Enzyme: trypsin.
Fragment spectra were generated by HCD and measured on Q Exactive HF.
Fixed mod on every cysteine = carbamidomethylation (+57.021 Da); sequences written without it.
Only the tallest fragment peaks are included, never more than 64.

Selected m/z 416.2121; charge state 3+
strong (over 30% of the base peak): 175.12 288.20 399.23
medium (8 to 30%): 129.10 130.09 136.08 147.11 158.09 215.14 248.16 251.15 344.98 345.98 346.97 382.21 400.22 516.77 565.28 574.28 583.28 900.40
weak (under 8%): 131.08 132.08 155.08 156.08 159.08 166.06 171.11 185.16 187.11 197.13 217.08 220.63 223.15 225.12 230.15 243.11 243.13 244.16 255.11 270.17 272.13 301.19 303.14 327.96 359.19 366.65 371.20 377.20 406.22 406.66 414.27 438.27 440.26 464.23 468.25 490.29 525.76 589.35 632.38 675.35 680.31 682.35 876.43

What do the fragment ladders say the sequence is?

The precursor ion at m/z 416.2121 carries charge 3+, so its neutral mass is 1245.614 Da.

y ladder from the C-terminus, baseline water + proton = 19.018:
y1 147.11: +128.09 = K
y2 248.16: +101.05 = T
y3 377.20: +129.04 = E
y4 464.23: +87.03 = S
y5 565.28: +101.05 = T
y6 680.31: +115.03 = D
y8 876.43: +196.12 = a gap that could be P + V
Step from the final y ion to the whole peptide (MH+): 370.19 = a stretch of undetermined residues

b series, N-terminal residue first, counted from a proton (1.007):
b(n) 371.20: +370.19 = a stretch of undetermined residues
b(n) 468.25: +97.05 = P
b(n) 682.35: +214.10 = a gap that could be D + V

From b 468.25, y 680.31 and the neutral mass: 99.07 = V

Sequence with mass gaps: (370.19 Da)PVDTSETK.

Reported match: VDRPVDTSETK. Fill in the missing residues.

370.19 = VDR (calculated 370.196)
Whole peptide: calculated 1245.620 Da, measured 1245.614.

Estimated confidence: secure, 99%
What each peak is: 129.10 (y1-H2O), 130.09 (y1-NH3), 147.11 (y1), 187.11 (a2), 230.15 (y2-H2O), 248.16 (y2), 359.19 (y3-H2O), 371.20 (b3), 377.20 (y3), 440.26 (a4), 464.23 (y4), 468.25 (b4), 516.77 (y9^2+), 565.28 (y5), 574.28 (y10^2+), 680.31 (y6), 682.35 (b6), 876.43 (y8)